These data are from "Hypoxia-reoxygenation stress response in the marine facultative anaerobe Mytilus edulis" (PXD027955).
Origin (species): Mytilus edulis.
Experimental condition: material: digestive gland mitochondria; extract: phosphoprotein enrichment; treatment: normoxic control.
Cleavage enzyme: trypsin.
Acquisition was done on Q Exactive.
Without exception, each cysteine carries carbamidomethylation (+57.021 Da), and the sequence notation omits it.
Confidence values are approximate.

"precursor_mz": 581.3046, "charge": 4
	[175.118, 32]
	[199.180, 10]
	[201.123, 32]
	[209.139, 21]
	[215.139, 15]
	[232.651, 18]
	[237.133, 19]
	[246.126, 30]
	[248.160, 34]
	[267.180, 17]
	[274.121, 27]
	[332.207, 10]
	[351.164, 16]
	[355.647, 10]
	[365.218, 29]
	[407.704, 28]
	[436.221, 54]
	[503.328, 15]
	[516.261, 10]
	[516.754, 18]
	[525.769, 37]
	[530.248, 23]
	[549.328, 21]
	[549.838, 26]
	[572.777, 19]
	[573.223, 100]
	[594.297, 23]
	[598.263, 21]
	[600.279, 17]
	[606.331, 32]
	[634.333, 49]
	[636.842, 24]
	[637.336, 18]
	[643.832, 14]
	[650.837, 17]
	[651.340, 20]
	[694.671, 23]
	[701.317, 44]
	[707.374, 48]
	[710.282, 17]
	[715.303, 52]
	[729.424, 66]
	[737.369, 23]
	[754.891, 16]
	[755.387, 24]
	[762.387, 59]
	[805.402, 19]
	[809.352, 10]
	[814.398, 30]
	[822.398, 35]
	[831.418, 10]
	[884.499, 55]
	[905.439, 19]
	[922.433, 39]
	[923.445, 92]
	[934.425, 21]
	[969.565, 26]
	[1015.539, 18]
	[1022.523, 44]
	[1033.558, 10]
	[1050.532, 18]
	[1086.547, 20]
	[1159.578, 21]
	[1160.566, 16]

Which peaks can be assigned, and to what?
y2 = 248.16, b7^2+ = 407.70, y4 = 436.22, b9^2+ = 525.77, y6 = 606.33, y12^2+ = 636.84, b11^2+ = 650.84, b11^2+ M+1 = 651.34, y7 = 707.37, y14^2+ = 754.89, y14^2+ M+1 = 755.39, b7 = 814.40, y8 = 822.40, y9-H2O = 905.44, y9 = 923.45, b8-NH3 = 934.43, y10 = 1022.52, b9 = 1050.53, y11 = 1159.58

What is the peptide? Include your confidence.
IKADRDN(+0.98)HVLHVTDTGIGMTK (confidence 0.85); or IKADR(+0.98)DNHVLHVTDTGIGMTK (confidence 0.05)
Localization is not certain.

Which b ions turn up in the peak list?
b7, b9 and b11.